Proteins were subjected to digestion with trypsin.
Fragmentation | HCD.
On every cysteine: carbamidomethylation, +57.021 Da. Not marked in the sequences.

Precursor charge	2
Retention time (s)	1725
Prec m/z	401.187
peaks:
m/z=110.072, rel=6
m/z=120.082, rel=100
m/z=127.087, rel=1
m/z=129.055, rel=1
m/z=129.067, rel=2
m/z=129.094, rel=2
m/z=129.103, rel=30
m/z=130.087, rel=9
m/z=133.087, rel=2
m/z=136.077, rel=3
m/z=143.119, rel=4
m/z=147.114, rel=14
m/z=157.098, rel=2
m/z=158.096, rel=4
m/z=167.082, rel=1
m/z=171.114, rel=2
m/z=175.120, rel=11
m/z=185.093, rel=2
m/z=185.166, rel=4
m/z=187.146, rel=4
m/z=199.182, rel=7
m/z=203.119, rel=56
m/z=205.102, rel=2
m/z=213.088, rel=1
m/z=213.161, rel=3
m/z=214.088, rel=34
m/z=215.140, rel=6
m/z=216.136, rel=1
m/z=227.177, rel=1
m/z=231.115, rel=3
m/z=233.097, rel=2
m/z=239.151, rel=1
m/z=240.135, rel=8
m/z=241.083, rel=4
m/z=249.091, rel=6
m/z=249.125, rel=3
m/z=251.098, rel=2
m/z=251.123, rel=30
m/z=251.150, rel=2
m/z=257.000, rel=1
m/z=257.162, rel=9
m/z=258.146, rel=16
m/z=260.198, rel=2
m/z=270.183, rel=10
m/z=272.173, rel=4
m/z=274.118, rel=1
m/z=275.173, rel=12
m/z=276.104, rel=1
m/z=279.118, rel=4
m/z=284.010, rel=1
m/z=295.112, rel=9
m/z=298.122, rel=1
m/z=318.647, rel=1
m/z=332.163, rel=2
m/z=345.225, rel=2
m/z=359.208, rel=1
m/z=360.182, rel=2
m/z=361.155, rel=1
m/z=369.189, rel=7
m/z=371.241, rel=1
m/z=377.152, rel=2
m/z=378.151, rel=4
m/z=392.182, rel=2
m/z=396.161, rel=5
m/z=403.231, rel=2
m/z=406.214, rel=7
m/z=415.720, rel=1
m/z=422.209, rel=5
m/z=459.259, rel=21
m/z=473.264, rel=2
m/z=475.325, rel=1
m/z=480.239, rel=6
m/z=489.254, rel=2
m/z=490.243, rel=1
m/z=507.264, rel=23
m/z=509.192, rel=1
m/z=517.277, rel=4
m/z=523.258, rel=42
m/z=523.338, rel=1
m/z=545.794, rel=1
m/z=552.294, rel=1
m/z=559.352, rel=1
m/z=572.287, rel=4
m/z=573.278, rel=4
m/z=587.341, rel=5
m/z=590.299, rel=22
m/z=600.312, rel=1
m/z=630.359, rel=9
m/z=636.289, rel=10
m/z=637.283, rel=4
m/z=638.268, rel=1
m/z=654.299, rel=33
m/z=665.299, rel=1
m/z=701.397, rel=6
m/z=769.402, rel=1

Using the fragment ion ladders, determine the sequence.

Precursor m/z 401.187 at 2+ works out to 800.359 Da neutral mass.

Reading from the C-terminal end, the y series starts at water plus a proton (19.018):
y1 147.114: +128.096 = K
y2 275.173: +128.059 = Q
y3 406.214: +131.041 = M
y4 507.264: +101.050 = T
y5 654.299: +147.035 = M(+15.99)
Going from the last y ion to the whole peptide (MH+): 147.07 = F

Reading from the N-terminal end, the b series starts at a proton (1.007):
b2 295.112: +294.105 = tentatively F + M(+15.99), or M + Y, order unknown
b3 396.161: +101.049 = T
Last b ion to whole peptide (MH+, less water): 387.20 = residues left unassigned

FM[Oxidation]TMQK matches; calculated mass 800.356 Da.

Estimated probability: 99%
Explained peaks: 120.082 = F immonium, 654.299 = y5, 129.103 = y1-H2O, 507.264 = y4, 590.299 = y5-CH4SO, 258.146 = y2-NH3, 147.114 = y1, 275.173 = y2, 636.289 = y5-H2O, 295.112 = b2, 130.087 = y1-NH3, 257.162 = y2-H2O, 369.189 = precursor-CH4SO++, 406.214 = y3, 396.161 = b3, 378.151 = b3-H2O, 231.115 = b2-CH4SO, 392.182 = precursor-H2O++, 332.163 = b3-CH4SO, 489.254 = y4-H2O, 361.155 = int. TMQ, 318.647 = y5-H2O++, 509.192 = b4-H2O